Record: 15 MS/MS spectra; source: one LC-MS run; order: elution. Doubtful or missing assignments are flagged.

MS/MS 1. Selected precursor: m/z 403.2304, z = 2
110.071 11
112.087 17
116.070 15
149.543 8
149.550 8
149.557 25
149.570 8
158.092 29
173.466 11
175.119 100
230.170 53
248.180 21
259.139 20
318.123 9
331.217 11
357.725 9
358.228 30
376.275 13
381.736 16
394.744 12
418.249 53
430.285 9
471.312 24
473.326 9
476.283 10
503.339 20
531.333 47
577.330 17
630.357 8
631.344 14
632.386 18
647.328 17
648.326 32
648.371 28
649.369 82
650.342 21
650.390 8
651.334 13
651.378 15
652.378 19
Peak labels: -
Candidate sequences: not identified

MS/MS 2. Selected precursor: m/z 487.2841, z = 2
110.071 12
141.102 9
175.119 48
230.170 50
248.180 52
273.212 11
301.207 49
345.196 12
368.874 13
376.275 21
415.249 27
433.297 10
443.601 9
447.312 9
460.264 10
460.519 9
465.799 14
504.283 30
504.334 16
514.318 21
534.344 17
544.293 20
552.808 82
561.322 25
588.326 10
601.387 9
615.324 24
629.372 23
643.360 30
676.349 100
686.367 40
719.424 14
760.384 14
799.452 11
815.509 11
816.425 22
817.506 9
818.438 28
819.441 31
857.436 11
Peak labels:
- 230.17: whole tag
- 301.21: b1
- 175.12: y1
- 686.37: b5
- 415.25: b2
- 615.32: b4
- 273.21: a1
- 799.45: b6
Candidate sequences:
- (tmt)-ANAEAIR [0.30]
- (tmt)-DAQAALR [0.20]
- none of these [0.50]
Another sequence also explains some of the peaks.

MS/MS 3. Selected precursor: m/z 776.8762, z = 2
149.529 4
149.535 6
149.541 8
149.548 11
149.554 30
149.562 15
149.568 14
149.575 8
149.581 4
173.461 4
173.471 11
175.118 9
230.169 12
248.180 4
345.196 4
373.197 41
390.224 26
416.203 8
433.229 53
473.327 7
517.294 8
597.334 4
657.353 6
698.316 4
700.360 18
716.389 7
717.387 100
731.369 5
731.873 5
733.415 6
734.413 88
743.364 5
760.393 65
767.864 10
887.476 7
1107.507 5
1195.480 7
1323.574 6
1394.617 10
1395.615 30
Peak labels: -
Candidate sequences: unassigned

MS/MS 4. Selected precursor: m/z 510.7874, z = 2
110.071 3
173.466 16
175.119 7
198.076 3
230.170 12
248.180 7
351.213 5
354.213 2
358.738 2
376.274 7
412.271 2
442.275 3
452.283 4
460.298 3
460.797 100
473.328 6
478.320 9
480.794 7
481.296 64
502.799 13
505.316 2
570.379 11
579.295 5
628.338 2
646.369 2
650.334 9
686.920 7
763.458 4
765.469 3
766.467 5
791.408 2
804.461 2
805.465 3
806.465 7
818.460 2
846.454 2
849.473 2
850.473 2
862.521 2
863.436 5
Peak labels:
- 230.17: whole tag
- 650.33: b4
- 175.12: y1
- 579.30: b3
- 442.28: y4
- 628.34: y6
- 354.21: y3-NH3
- 846.45: b6
- 818.46: a6
Candidate sequences:
- (tmt)-YGEAPVR [0.65]
- none of these [0.35]

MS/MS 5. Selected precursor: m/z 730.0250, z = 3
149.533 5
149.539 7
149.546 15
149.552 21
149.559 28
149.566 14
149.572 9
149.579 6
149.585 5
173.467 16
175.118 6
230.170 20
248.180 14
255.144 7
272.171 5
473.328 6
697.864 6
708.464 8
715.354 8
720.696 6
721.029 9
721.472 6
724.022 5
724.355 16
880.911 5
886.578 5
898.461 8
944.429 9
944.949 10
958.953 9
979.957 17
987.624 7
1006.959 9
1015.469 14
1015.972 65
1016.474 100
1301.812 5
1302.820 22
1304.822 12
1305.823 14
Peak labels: -
Candidate sequences: no reliable match

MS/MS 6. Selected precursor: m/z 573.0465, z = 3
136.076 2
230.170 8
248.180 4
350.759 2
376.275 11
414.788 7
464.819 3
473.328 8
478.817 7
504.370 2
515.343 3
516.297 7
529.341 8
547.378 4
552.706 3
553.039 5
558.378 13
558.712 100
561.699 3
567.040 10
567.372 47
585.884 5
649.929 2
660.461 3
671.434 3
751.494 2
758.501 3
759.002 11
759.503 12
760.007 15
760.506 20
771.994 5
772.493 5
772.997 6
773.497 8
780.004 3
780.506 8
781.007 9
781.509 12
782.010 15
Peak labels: -
Candidate sequences: unidentified

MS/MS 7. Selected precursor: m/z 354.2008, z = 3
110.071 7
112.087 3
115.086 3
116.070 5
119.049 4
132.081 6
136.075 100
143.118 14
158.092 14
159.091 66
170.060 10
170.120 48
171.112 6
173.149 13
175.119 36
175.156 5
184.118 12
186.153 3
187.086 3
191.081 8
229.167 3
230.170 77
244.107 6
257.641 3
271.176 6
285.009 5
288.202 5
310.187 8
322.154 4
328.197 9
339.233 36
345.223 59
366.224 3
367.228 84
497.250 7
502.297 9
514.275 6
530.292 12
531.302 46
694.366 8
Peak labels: -
Candidate sequences: unknown

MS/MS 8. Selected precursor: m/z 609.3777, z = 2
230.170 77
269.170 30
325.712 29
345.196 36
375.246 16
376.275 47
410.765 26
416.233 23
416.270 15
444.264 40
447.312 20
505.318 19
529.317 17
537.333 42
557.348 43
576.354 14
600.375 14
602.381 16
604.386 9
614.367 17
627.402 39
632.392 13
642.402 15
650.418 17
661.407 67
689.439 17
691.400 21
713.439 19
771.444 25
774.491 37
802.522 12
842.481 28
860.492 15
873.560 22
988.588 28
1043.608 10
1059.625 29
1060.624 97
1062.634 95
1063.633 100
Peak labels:
- 230.17: whole tag
- 661.41: y4
- 376.28: y1
- 557.35: b3
- 444.26: b2
- 774.49: y5
- 345.20: b1
- 842.48: b6
- 873.56: y6
- 713.44: b5
- 505.32: y2
- 614.37: b4
- 416.27: a2
- 600.38: prec-H2O++
- 604.39: y3
Candidate sequences:
- (tmt)-DVIGVEK(tmt) [0.95]

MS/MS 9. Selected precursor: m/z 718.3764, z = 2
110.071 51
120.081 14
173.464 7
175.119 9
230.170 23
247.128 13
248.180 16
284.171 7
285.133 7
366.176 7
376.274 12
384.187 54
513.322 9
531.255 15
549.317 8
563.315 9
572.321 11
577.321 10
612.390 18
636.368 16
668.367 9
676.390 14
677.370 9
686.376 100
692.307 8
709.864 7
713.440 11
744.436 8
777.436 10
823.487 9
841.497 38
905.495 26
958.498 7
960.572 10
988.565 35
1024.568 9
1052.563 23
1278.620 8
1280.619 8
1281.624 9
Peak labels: -
Candidate sequences: unassigned

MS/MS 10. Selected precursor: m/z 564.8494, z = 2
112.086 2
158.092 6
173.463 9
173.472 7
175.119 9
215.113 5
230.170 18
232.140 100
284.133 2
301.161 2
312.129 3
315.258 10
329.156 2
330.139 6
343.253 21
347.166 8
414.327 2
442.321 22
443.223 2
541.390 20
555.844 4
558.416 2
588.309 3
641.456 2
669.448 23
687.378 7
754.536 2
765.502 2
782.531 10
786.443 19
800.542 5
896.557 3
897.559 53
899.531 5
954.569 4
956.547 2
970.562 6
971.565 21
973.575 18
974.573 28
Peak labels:
- 442.32: b2
- 343.25: b1
- 541.39: b3
- 786.44: y7
- 230.17: whole tag
- 315.26: a1
- 175.12: y1
- 687.38: y6
- 158.09: y1-NH3
- 555.84: prec-H2O++
- 588.31: y5
- 112.09: imm R-NH3
- 414.33: a2
Candidate sequences:
- (tmt)-LVVDIGQR [0.50]
- none of these [0.50]

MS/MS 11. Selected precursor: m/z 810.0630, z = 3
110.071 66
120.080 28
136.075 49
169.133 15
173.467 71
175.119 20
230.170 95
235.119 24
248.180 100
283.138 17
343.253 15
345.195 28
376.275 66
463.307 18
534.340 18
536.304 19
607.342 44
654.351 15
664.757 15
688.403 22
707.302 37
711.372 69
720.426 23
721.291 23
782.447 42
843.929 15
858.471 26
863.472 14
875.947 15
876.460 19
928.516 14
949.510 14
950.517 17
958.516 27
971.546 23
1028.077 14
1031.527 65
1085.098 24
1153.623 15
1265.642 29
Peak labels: -
Candidate sequences: none found

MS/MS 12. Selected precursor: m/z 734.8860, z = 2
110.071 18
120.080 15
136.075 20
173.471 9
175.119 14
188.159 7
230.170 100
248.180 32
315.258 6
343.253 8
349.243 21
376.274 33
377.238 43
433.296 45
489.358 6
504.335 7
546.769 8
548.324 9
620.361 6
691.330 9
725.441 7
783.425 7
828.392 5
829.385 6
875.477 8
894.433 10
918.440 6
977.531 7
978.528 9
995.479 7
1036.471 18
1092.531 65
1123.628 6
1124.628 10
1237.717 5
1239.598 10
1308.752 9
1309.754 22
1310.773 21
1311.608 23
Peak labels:
- 230.17: whole tag
- 1092.53: y7
- 433.30: y2
- 377.24: b1
- 376.27: y1
- 349.24: a1
- 1036.47: b6
- 120.08: imm F
- 894.43: y5
- 548.32: y3
- 546.77: y7++
- 995.48: y6
Candidate sequences:
- (tmt)-FPTC(cam)WDGK(tmt) [0.90]

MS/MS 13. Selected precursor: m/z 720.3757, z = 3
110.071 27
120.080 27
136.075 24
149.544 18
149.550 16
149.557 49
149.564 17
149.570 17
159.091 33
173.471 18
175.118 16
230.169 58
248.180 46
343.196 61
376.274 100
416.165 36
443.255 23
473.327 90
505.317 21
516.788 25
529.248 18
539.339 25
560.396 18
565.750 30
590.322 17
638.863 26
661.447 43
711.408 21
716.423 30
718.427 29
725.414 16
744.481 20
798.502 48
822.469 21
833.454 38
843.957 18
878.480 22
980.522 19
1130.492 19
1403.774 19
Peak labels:
- 376.27: y1
- 473.33: y2
- 230.17: whole tag
- 159.09: imm W
- 565.75: b8++
- 110.07: imm H
- 120.08: imm F
- 1130.49: b8
Candidate sequences:
- (tmt)-HFDEAADDIGSWLPK(tmt) [0.55]
- none of these [0.45]

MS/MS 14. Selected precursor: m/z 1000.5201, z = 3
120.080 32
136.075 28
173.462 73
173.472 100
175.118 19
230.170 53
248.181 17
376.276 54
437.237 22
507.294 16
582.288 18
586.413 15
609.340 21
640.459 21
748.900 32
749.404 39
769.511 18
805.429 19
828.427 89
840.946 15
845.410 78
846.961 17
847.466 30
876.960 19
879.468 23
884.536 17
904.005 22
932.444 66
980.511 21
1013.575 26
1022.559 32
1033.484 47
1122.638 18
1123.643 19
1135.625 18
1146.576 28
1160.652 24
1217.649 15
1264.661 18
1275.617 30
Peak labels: -
Candidate sequences: no reliable match

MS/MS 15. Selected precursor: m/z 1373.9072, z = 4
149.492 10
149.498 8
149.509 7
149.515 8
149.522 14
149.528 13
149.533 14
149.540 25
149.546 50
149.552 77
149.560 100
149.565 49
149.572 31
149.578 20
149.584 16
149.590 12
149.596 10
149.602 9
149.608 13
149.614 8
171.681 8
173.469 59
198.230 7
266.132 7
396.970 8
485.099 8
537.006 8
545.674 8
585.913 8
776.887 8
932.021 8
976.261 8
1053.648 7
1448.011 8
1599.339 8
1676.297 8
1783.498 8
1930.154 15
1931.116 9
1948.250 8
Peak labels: -
Candidate sequences: not identified

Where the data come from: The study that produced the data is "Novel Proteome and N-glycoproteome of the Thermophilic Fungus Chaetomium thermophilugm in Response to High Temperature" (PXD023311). The sample derives from Thermochaetoides thermophila. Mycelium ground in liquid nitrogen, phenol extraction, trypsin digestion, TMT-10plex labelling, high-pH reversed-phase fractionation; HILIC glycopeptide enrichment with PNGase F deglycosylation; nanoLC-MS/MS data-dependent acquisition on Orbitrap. Recorded for this sample: strain: CGMCC 3.17990; material: mycelium; medium: CCM medium; time: 3 days growth; temperature: 30, 50 and 55 °C mixed in one TMT set; fraction: 13. Protein digestion was performed with trypsin. Fragment spectra were generated by HCD and measured on Q Exactive Plus.